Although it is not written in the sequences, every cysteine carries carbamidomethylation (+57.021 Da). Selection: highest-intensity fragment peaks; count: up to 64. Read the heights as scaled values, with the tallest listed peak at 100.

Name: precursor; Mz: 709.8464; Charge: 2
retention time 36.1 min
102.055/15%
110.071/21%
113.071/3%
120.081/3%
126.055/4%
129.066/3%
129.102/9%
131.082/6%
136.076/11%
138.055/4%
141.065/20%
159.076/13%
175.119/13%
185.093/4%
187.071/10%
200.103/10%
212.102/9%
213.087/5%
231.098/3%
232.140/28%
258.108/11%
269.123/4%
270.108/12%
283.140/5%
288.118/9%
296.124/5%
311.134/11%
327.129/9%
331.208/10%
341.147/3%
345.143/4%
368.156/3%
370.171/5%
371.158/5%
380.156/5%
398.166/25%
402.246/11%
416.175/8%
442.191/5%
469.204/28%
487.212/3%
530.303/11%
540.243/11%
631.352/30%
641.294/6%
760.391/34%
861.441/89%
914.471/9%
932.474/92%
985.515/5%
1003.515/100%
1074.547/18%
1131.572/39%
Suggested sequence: GTEGAAATETQAVGR
Estimated confidence: 0.99
Other candidates: none
Modifications: none
Formula: C56H95N19O24
Precursor error: -1.0 ppm
Cleavages seen: 13 of 14
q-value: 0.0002
Measured neutral mass: 1417.678 Da
What each peak is: 102.055 -> E immonium; 129.066 -> GA internal; 131.082 -> a2; 141.065 -> b2-H2O; 159.076 -> b2; 175.119 -> y1; 187.071 -> EG internal; 200.103 -> QA internal; 213.087 -> TE-H2O internal; 231.098 -> TE internal; 232.140 -> y2; 258.108 -> EGA internal; 270.108 -> b3-H2O; 288.118 -> b3; 327.129 -> b4-H2O; 331.208 -> y3; 345.143 -> b4; 398.166 -> b5-H2O; 402.246 -> y4; 416.175 -> b5; 469.204 -> b6-H2O; 487.212 -> b6; 530.303 -> y5; 540.243 -> b7-H2O; 631.352 -> y6; 641.294 -> b8-H2O; 760.391 -> y7; 861.441 -> y8; 914.471 -> y9-H2O; 932.474 -> y9; 1003.515 -> y10; 1074.547 -> y11; 1131.572 -> y12

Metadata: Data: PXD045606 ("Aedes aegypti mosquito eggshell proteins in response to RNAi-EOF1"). Source organism: Aedes aegypti aegypti. Enzymatic digestion was performed using trypsin. Mass spectrometer used: Q Exactive Plus.